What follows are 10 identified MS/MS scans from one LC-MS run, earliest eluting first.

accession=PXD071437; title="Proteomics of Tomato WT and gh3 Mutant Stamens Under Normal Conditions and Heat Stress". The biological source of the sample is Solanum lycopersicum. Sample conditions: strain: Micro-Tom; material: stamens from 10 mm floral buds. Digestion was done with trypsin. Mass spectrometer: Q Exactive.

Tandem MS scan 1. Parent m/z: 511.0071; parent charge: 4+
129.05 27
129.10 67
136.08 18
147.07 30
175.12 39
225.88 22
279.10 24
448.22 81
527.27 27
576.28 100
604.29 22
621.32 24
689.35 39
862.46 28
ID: KKPSGNPTDGANGQLQSADR
Probability correct: 90%
Mods: none | Calculated monoisotopic mass: 2039.9984 Da | Precursor mass error: +0.4 ppm | Taxon: Solanum lycopersicum | Observed mass: 2039.999 Da
Assignments: [(129.10, "b2++"), (175.12, "y1"), (448.22, "y4"), (527.27, "b11++"), (576.28, "y5"), (604.29, "b13-NH3++"), (689.35, "y6")]

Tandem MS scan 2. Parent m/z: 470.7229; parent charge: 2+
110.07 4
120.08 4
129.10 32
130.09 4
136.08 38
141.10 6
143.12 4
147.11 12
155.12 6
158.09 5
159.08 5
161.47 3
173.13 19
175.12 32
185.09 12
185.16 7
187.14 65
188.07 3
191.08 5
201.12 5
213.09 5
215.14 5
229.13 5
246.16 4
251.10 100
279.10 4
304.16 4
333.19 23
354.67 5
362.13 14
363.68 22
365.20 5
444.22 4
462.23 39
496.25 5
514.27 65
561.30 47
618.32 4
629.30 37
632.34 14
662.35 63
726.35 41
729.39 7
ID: DYTVESAR
Probability correct: 99%
Mods: none | Calculated monoisotopic mass: 939.4298 Da | Precursor mass error: +1.6 ppm | Taxon: Solanum lycopersicum | Observed mass: 939.431 Da
Assignments: [(136.08, "imm. Y"), (158.09, "y1-NH3"), (159.08, "SA internal"), (173.13, "TV-CO internal"), (175.12, "y1"), (201.12, "TV internal"), (229.13, "y2-NH3"), (246.16, "y2"), (251.10, "a2"), (279.10, "b2"), (333.19, "y3"), (362.13, "b3-H2O"), (444.22, "y4-H2O"), (462.23, "y4"), (561.30, "y5"), (662.35, "y6")]

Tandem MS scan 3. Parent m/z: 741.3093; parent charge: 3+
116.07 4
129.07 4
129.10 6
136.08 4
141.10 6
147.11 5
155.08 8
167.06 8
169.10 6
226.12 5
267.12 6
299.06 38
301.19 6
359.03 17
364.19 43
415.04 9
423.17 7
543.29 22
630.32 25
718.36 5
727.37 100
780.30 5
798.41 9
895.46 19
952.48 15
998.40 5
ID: MYQGAGGDMDDEGPAPSGGGAGPK
Probability correct: 90%
Mods: none | Calculated monoisotopic mass: 2220.9052 Da | Precursor mass error: +0.4 ppm | Observed mass: 2220.906 Da
Assignments: [(129.07, "GA internal"), (129.10, "y1-H2O"), (136.08, "imm. Y"), (141.10, "PA-CO internal"), (147.11, "y1"), (155.08, "GP internal"), (169.10, "PA internal"), (226.12, "GPA internal"), (267.12, "a2"), (301.19, "y3"), (364.19, "y9++"), (423.17, "b3"), (543.29, "y7"), (630.32, "y8"), (727.37, "y9"), (780.30, "b8"), (798.41, "y10"), (895.46, "y11"), (952.48, "y12")]

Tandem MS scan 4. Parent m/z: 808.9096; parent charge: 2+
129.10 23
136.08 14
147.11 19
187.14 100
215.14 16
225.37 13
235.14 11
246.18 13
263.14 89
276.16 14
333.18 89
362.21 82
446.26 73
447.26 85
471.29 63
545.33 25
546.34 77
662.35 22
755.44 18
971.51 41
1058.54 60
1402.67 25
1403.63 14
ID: TLGGTESSEANVGPAVK
Probability correct: 90%
Mods: none | Calculated monoisotopic mass: 1615.8053 Da | Precursor mass error: -0.4 ppm | Taxon: Solanum lycopersicum | Observed mass: 1615.805 Da
Assignments: [(129.10, "y1-H2O"), (147.11, "y1"), (187.14, "a2"), (215.14, "b2"), (246.18, "y2"), (471.29, "y5"), (755.44, "y8"), (971.51, "y10"), (1058.54, "y11"), (1402.67, "y15")]

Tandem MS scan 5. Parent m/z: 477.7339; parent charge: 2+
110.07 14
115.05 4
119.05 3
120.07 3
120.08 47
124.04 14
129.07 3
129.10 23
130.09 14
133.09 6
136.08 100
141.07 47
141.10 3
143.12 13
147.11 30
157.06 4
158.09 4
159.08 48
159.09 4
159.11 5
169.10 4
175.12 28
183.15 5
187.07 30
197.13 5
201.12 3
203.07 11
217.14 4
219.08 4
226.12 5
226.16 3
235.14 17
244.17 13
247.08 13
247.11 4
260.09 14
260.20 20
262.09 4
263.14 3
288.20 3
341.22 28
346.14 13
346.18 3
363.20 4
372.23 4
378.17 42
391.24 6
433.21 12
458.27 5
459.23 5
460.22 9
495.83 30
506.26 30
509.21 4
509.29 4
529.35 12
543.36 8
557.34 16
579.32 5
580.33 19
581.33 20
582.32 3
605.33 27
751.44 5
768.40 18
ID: GEYVDMIK
Probability correct: 99%
Mods: none | Calculated monoisotopic mass: 953.4528 Da | Precursor mass error: +0.4 ppm | Taxon: Solanum lycopersicum | Observed mass: 953.453 Da
Assignments: [(129.10, "y1-H2O"), (130.09, "y1-NH3"), (136.08, "imm. Y"), (147.11, "y1"), (159.08, "a2"), (187.07, "b2"), (260.20, "y2"), (346.14, "VDM internal"), (378.17, "YVD internal"), (391.24, "y3"), (506.26, "y4"), (509.21, "YVDM internal"), (605.33, "y5"), (768.40, "y6")]

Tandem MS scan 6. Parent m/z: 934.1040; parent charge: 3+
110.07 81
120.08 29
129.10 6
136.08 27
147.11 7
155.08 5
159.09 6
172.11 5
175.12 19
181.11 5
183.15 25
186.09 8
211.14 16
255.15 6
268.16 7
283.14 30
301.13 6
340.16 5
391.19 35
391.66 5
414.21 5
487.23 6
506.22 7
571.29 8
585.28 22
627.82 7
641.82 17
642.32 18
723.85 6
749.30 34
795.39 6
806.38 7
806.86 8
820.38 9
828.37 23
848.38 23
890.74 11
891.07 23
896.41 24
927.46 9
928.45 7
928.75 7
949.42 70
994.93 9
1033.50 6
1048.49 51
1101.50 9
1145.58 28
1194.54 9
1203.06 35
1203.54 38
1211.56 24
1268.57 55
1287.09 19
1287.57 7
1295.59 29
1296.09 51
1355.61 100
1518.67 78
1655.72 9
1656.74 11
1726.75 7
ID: LPGQGFNVNFAHYSGYVTVNEDSER
Probability correct: 99%
Mods: none | Calculated monoisotopic mass: 2799.2889 Da | Precursor mass error: +0.5 ppm | Taxon: Solanum lycopersicum | Observed mass: 2799.290 Da
Assignments: [(110.07, "imm. H"), (120.08, "imm. F"), (136.08, "imm. Y"), (155.08, "PG internal"), (175.12, "y1"), (183.15, "a2"), (186.09, "GQ internal"), (211.14, "b2"), (268.16, "b3"), (283.14, "PGQ internal"), (301.13, "HY internal"), (340.16, "PGQG internal"), (391.19, "y3"), (487.23, "PGQGF internal"), (506.22, "y4"), (641.82, "b12++"), (642.32, "b12++ 13C"), (749.30, "y6"), (795.39, "b15++"), (828.37, "y14++"), (848.38, "y7"), (896.41, "y24+++"), (927.46, "b9"), (949.42, "y8"), (1048.49, "y9"), (1145.58, "b11"), (1194.54, "y10-NH3"), (1203.06, "y21++"), (1211.56, "y10"), (1268.57, "y11"), (1287.09, "y23-NH3++"), (1295.59, "y23++"), (1296.09, "y23++ 13C"), (1355.61, "y12"), (1518.67, "y13"), (1655.72, "y14"), (1656.74, "y14 13C"), (1726.75, "y15")]

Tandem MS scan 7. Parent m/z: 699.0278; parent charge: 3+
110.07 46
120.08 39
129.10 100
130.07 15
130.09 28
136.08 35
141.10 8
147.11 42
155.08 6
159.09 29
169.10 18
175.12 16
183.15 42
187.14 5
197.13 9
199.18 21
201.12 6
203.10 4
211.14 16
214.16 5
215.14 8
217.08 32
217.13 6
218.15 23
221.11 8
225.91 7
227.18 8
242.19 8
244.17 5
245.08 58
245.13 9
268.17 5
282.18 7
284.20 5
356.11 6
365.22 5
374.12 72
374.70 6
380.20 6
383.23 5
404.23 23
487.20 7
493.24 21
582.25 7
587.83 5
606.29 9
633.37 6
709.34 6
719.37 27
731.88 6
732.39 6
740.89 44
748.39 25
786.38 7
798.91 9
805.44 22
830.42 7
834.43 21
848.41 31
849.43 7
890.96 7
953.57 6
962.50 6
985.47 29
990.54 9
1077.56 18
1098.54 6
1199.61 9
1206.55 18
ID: DEELKPALTLHELSDWAK
Probability correct: 99%
Mods: none | Calculated monoisotopic mass: 2094.0633 Da | Precursor mass error: -0.8 ppm | Taxon: Solanum lycopersicum | Observed mass: 2094.062 Da
Assignments: [(110.07, "imm. H"), (129.10, "y1-H2O"), (130.09, "y1-NH3"), (141.10, "PA-CO internal"), (147.11, "y1"), (159.09, "imm. W"), (169.10, "PA internal"), (187.14, "LT-CO internal"), (197.13, "LT-H2O internal"), (201.12, "y2-NH3"), (215.14, "LT internal"), (217.08, "a2"), (218.15, "y2"), (242.19, "LK internal"), (245.08, "b2"), (282.18, "PAL internal"), (356.11, "b3-H2O"), (374.12, "b3"), (380.20, "LHE internal"), (383.23, "PALT internal"), (404.23, "y3"), (487.20, "b4"), (493.24, "y8++"), (606.29, "y5"), (633.37, "PALTLH internal"), (719.37, "y6"), (731.88, "y13-H2O++"), (732.39, "y13-NH3++"), (740.89, "y13++"), (848.41, "y7"), (985.47, "y8"), (990.54, "y17++"), (1199.61, "y10")]

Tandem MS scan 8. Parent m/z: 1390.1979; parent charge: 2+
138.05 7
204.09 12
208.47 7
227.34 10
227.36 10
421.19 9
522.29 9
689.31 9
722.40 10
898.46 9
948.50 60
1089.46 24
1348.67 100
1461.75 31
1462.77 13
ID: IFC[Carbamidomethyl]PATTQSQAIIPTSDPETVFDIK
Probability correct: 90%
Mods: carbamidomethylation on C3 | Calculated monoisotopic mass: 2778.3786 Da | Precursor mass error: +1.0 ppm | Taxon: Solanum lycopersicum | Observed mass: 2778.381 Da
Assignments: [(421.19, "b3"), (522.29, "y4"), (722.40, "y6"), (948.50, "y8"), (1348.67, "y12"), (1461.75, "y13")]

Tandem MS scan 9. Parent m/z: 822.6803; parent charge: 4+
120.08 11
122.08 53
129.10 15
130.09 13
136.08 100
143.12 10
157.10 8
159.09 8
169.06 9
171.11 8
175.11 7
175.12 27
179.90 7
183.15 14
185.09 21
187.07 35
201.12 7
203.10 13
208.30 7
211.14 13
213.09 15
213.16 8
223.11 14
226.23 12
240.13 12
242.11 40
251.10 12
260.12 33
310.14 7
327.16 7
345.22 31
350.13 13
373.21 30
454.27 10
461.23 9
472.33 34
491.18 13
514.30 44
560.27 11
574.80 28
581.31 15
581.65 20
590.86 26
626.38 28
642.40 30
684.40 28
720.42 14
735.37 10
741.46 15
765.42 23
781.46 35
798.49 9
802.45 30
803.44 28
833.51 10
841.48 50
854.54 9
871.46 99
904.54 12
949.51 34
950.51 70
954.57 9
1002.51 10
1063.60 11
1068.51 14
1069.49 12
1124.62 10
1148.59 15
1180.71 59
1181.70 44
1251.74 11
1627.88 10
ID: EGVPTAASHGLWLNIPDYDAPTQLVKPLER
Probability correct: 90%
Mods: none | Calculated monoisotopic mass: 3286.6986 Da | Precursor mass error: -2.0 ppm | Taxon: Solanum lycopersicum | Observed mass: 3286.692 Da
Assignments: [(136.08, "imm. Y"), (159.09, "imm. W"), (169.06, "b2-H2O"), (175.12, "y1"), (187.07, "b2"), (350.13, "YDA internal"), (491.18, "PDYD internal"), (514.30, "y4"), (581.31, "y15+++"), (581.65, "y15+++ 13C"), (590.86, "y10++"), (626.38, "y11++"), (642.40, "y5"), (741.46, "y6"), (765.42, "y13++"), (854.54, "y7"), (871.46, "y15++"), (1002.51, "b11-H2O"), (1180.71, "y10"), (1251.74, "y11")]

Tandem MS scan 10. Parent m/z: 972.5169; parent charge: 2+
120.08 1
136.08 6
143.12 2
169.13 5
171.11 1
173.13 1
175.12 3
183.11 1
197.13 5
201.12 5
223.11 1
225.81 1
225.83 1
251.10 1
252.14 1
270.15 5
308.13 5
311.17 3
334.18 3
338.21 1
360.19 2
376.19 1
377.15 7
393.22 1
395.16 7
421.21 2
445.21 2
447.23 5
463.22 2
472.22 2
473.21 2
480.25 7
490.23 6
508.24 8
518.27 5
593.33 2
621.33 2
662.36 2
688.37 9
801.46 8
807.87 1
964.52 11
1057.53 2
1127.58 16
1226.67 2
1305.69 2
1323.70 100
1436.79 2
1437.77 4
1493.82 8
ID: ISSYGLPVYYLGLAASNR
Probability correct: 99%
Mods: none | Calculated monoisotopic mass: 1943.0153 Da | Precursor mass error: +2.0 ppm | Taxon: Solanum lycopersicum | Observed mass: 1943.019 Da
Assignments: [(136.08, "imm. Y"), (143.12, "GL-CO internal"), (169.13, "PV-CO internal"), (171.11, "GL internal"), (173.13, "a2"), (175.12, "y1"), (183.11, "b2-H2O"), (197.13, "PV internal"), (201.12, "b2"), (223.11, "SY-CO internal"), (251.10, "SY internal"), (270.15, "b3-H2O"), (308.13, "SYG internal"), (334.18, "YGL internal"), (360.19, "PVY internal"), (376.19, "y3"), (395.16, "SSYG internal"), (421.21, "SYGL internal"), (447.23, "y4"), (480.25, "a5"), (490.23, "b5-H2O"), (508.24, "b5"), (518.27, "y5"), (593.33, "a6"), (621.33, "b6"), (662.36, "y12++"), (688.37, "y7"), (801.46, "y8"), (964.52, "y9"), (1127.58, "y10"), (1226.67, "y11"), (1305.69, "y12-H2O"), (1323.70, "y12"), (1436.79, "y13"), (1493.82, "y14")]